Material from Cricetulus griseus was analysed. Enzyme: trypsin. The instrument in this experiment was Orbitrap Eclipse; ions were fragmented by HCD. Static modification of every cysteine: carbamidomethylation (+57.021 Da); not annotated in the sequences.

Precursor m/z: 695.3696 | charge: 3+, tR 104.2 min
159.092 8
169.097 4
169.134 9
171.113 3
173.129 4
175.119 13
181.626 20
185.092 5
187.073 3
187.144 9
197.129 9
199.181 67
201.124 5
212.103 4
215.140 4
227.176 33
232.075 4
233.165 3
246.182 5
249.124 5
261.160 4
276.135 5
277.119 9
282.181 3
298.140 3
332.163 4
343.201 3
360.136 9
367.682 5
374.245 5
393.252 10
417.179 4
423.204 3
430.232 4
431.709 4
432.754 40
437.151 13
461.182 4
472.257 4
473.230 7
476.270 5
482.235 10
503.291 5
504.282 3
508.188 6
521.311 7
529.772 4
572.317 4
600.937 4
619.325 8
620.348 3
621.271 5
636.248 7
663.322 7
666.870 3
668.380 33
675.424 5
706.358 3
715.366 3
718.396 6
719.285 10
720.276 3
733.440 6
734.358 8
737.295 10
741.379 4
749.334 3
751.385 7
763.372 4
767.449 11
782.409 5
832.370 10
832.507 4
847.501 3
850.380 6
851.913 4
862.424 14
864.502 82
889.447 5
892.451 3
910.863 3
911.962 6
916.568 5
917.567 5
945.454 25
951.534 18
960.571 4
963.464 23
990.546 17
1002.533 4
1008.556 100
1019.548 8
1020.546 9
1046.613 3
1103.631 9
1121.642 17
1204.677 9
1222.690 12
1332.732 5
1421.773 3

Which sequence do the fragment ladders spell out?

The precursor appears at m/z 695.3696 with charge 3+; its neutral mass is 2083.087 Da.

Take water plus a proton (19.018) as the start and read the y series from the C-terminus:
y2 246.182: +227.164 = a gap that fits K + V (order open)
y3 393.252: +147.070 = F
y4 521.311: +128.059 = Q
y5 668.380: +147.069 = F
y6 767.449: +99.069 = V
y7 864.502: +97.053 = P
y8 951.534: +87.032 = S
y9 1008.556: +57.022 = G
y10 1121.642: +113.086 = L/I
y11 1222.690: +101.048 = T
y13 1421.773: +199.083 = a gap that fits A + Q (order open)
Subtract the last y ion from the whole peptide (MH+): 662.32 = an unread stretch

With a proton (1.007) as the starting point, the b ladder from the N-terminus reads:
b2 227.176: +226.169 = tentatively L/I + L/I
b3 374.245: +147.069 = F
b4 503.291: +129.046 = E
b5 663.322: +160.031 = C(+57.02)
b6 734.358: +71.036 = A
b7 862.424: +128.066 = Q
b8 963.464: +101.040 = T

Combined: (226.169 Da)FECAQTLGSPVFQF(227.164 Da). These steps give only the mass of each gap. L is written for L/I.

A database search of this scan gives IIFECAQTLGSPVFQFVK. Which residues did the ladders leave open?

226.169 = II (calculated 226.168)
227.164 = VK (calculated 227.163)
Calculated mass 2083.081 Da; observed 2083.087 Da.

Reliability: very strong, 99%
Assigned peaks:
- 171.11: int LG
- 185.09: int SP
- 187.14: int TL-CO
- 197.13: y3²⁺
- 199.18: a2
- 215.14: int TL
- 227.18: b2
- 232.08: int CA
- 246.18: y2
- 249.12: int FE-CO
- 261.16: y4²⁺
- 276.14: int FQ
- 277.12: int FE
- 343.20: int QTL
- 360.14: int CAQ
- 374.25: b3
- 393.25: y3
- 423.20: int FQF
- 432.75: y7²⁺
- 437.15: int FEC
- 461.18: int CAQT
- 472.26: int PVFQ
- 476.27: y8²⁺
- 503.29: b4
- 504.28: y4-NH3
- 508.19: int FECA
- 521.31: y4
- 619.33: int PVFQF
- 663.32: b5
- 666.87: y12-H2O²⁺
- 668.38: y5
- 706.36: a6
- 718.40: int PVFQFV
- 734.36: b6
- 767.45: y6
- 782.41: y14-H2O²⁺
- 862.42: b7
- 864.50: y7
- 945.45: b8-H2O
- 951.53: y8
- 963.46: b8
- 990.55: y9-H2O
- 1008.56: y9
- 1103.63: y10-H2O
- 1121.64: y10
- 1204.68: y11-H2O
- 1222.69: y11
- 1332.73: y12-H2O
- 1421.77: y13